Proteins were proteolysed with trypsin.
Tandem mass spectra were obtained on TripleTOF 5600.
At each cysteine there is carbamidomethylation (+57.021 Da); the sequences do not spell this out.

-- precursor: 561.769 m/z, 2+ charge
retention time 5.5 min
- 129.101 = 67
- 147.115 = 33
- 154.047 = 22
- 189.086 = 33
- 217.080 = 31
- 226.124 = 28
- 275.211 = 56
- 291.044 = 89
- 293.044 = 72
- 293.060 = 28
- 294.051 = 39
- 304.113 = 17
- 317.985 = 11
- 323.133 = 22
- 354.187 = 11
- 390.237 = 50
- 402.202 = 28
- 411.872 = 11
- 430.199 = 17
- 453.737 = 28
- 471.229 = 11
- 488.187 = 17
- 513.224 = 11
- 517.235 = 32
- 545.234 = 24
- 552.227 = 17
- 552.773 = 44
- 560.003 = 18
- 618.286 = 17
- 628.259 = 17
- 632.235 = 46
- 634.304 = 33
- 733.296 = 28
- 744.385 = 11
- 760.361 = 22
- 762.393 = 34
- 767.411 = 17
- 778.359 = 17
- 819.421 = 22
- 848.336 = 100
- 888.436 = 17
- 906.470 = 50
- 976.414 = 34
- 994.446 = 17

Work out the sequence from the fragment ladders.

Neutral precursor mass: 1121.523 Da, from m/z 561.769 at charge 2+.

y series, C-terminal residue first, counted from water plus a proton (19.018):
y1 147.115: +128.097 = K
y2 275.211: +128.096 = K
y3 390.237: +115.026 = D
y5 634.304: +244.067 = a gap that may be D + E (this step gives no order)
y6 762.393: +128.089 = K
y7 819.421: +57.028 = G
y8 906.470: +87.049 = S
Beyond the last y ion, up to the whole peptide (MH+): 216.06 = a gap that may be D + T, or E + S (this step gives no order)

b ions in order from the N-terminus, measured from a proton (1.007):
b2 217.080: +216.073 = a gap that may be D + T, or E + S (this step gives no order)
b3 304.113: +87.033 = S
b(n) 733.296: +429.183 = residues left unassigned
b(n) 848.336: +115.040 = D
b(n) 976.414: +128.078 = K
From the last b ion up to MH+ less water: 128.11 = K

The steps fix (216.073 Da)SGK(244.067 Da)DKK, where a mass stands for residues that they leave open.

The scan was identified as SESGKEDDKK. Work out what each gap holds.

216.073 = SE (calculated 216.075)
244.067 = ED (calculated 244.070)
The peptide's calculated mass is 1121.520 Da.

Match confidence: 0.99
Peak labels:
- 129.101: y1-H2O
- 147.115: y1
- 189.086: a2
- 217.080: b2
- 275.211: y2
- 304.113: b3
- 390.237: y3
- 402.202: internal-ESGK
- 453.737: y8²⁺
- 471.229: b5-H2O
- 552.773: prec-H2O²⁺
- 634.304: y5
- 733.296: b7
- 744.385: y6-H2O
- 762.393: y6
- 819.421: y7
- 848.336: b8
- 888.436: y8-H2O
- 906.470: y8
- 976.414: b9